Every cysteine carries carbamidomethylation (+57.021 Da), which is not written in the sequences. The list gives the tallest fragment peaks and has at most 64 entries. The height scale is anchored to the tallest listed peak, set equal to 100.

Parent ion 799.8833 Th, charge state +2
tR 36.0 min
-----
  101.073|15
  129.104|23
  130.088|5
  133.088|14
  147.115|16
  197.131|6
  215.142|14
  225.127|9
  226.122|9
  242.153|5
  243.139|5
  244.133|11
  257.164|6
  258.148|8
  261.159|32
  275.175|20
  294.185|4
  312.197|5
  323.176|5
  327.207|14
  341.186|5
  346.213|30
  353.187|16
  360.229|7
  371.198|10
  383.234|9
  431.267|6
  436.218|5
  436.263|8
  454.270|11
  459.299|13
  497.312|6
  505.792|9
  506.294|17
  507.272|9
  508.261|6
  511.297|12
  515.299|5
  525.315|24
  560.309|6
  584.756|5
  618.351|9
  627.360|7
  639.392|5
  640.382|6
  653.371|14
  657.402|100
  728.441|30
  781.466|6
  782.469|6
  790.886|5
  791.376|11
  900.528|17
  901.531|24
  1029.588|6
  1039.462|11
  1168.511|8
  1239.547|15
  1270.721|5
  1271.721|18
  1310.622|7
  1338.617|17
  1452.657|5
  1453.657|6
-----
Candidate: REFFNETDEAVNK [90%]
Mods: none
Calculated mass: 1597.7372 Da
Error: +9.2 ppm
Bonds covered: 5 of 12
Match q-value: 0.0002
Taxon: Brochothrix thermosphacta
Observed mass: 1597.752 Da
Residues whose order the peaks leave open: R1-D8
Peak identities:
ion	m/z
y1-H2O	129.104
y1-NH3	130.088
y1	147.115
y2-NH3	244.133
y2	261.159
y3	360.229
y4	431.267
y5	560.309
b9++	584.756
p-H2O++	790.886
p-NH3++	791.376
b8	1039.462
b9	1168.511
b10	1239.547
a11	1310.622
b11	1338.617
b12	1452.657
b12 13C	1453.657

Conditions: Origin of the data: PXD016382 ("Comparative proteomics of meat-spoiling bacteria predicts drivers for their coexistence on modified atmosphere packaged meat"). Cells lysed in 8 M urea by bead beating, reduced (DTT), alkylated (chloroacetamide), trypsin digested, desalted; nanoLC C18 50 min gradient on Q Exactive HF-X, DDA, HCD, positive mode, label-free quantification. Proteolysis: trypsin. Instrument: Q Exactive HF-X (fragmentation by HCD).